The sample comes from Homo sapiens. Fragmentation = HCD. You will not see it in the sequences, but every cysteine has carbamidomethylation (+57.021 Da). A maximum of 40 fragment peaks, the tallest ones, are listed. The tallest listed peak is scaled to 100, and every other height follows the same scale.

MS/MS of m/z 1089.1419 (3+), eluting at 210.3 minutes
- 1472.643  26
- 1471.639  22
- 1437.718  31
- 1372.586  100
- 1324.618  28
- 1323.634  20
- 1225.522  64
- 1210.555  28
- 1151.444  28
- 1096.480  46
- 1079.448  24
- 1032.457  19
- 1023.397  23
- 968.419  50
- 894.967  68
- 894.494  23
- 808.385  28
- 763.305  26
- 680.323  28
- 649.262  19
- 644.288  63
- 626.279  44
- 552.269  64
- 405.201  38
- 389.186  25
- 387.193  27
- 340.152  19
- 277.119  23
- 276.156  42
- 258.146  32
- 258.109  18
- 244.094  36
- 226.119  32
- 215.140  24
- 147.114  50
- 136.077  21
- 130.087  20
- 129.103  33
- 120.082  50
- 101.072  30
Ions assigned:
147.114  y1 +K
276.156  y2 +E
405.201  y3 +E
552.269  y4 +F
680.323  y5 +Q
808.385  y6 +Q
968.419  y7 +C
1096.480  y8 +Q
1225.522  y9 +E
1372.586  y10 +F
1471.639  y11 +V
644.288  b6
1032.457  b9 +PQY
129.103  y1-H2O
130.087  y1-NH3
258.146  y2-H2O
387.193  y3-H2O
1079.448  y8-NH3
340.152  b3-H2O
626.279  b6-H2O
215.140  a2
226.119  int PQ
244.094  int DQ
258.109  int EQ
277.119  int FE
389.186  int PQY
649.262  int PQYME
763.305  int PQYMEN
101.072  imm. Q
120.082  imm. F
136.077  imm. Y
1472.643  y11 M+1
Matches: {"ELDQGTPQYMENMEQVFEQCQQFEEK": "90%"}
Modified residues: only the fixed ones; Calculated mass: 3264.3686 Da; Precursor neutral mass: 3264.404 Da; Order not shown by the fragments: E1-T6, P7-Y9, M10-Q15